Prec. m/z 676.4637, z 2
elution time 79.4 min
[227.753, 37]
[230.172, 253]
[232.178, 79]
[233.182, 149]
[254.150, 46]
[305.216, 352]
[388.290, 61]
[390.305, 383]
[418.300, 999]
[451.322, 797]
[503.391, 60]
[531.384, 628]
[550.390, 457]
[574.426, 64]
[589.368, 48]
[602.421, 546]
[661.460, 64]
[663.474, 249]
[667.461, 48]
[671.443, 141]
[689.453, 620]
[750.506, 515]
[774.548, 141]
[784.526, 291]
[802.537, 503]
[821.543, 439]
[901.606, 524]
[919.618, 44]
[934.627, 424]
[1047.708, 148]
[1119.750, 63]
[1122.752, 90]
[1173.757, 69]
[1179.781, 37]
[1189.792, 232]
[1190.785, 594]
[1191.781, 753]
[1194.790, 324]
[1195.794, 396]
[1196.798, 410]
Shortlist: {"(+304.21)-LLASLVK(+304.21)": 0.99}
PTMs: a TMTpro tag on the N-terminus and a TMTpro tag on K7
Formula: C51[13C]14H116N10[15N]4O15
Calculated mass: 1350.9096 Da
Matched intensity: 68%
Bonds covered: 6 of 6
Source protein: Transcription intermediary factor 1-beta (TRIM28, Q13263)
Assigned peaks: y1 at 451.322; y2 at 550.390; y3 at 663.474; y4 at 750.506; y5 at 821.543; y6 at 934.627; b1 at 418.300; b2 at 531.384; b3 at 602.421; b4 at 689.453; b5 at 802.537; b6 at 901.606; b4-H2O at 671.443; b5-H2O at 784.526; a1 at 390.305; a2 at 503.391; a3 at 574.426; a4 at 661.460; a5 at 774.548; precursor-H2O++ at 667.461; intact tag at 305.216

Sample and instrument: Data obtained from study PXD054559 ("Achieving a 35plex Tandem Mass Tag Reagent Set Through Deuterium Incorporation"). The sample derives from Homo sapiens. Sample details: material: cells. Peptides were produced with trypsin as the protease. For these spectra the fragmentation method was HCD.